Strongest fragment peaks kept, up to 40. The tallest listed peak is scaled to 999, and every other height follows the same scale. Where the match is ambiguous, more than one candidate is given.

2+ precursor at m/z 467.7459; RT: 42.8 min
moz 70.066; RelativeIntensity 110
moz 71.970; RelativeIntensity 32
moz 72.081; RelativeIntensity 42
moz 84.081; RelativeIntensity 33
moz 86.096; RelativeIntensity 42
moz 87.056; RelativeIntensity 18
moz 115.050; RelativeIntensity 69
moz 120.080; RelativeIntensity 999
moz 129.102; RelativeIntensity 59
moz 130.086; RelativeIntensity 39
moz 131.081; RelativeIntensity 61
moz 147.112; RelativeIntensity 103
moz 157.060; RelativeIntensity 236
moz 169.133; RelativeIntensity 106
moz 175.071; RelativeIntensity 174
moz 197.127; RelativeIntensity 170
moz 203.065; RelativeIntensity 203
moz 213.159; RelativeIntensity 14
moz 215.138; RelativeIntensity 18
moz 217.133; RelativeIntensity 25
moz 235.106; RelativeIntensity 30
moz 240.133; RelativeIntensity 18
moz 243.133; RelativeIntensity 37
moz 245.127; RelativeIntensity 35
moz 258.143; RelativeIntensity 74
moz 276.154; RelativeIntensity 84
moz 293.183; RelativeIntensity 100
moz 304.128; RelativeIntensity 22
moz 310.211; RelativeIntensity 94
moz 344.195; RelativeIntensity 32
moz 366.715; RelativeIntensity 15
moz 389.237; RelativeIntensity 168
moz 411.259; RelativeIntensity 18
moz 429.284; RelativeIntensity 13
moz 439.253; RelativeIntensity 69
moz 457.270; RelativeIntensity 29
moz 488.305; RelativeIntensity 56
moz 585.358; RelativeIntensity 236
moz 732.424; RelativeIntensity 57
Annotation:
147.11: y1
276.15: y2
389.24: y3
488.31: y4
585.36: y5
293.18: y5++
732.42: y6
366.72: y6++
203.07: b2
129.10: y1-H2O
130.09: y1-NH3
258.14: y2-H2O
175.07: a2
169.13: internal PV-CO
197.13: internal PV
213.16: internal VL
215.14: internal LE-CO
217.13: internal FP-CO
243.13: internal LE
245.13: internal FP
310.21: internal PVL
344.20: internal FPV
439.25: internal PVLE
70.07: immonium P
72.08: immonium V
84.08: immonium K-NH3
86.10: immonium L/I
120.08: immonium F
Candidates:
1. SDFPVLEK (confident, 99%)
Modified residues: none
Chemical formula: C43H67N9O14
Theoretical neutral mass: 933.4807 Da
Error: -3.7 ppm
Matched intensity: 85%
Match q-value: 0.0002
From protein: N5-carboxyaminoimidazole ribonucleotide mutase (purE, A0A0K2GI72)
Protein positions: 34-41
Observed mass: 933.477 Da
Order not fixed by the main ion series: S1-D2

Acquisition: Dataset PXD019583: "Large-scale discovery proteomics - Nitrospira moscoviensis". Source organism: Nitrospira moscoviensis. Protein cleavage by trypsin. The measurements were made on Q Exactive.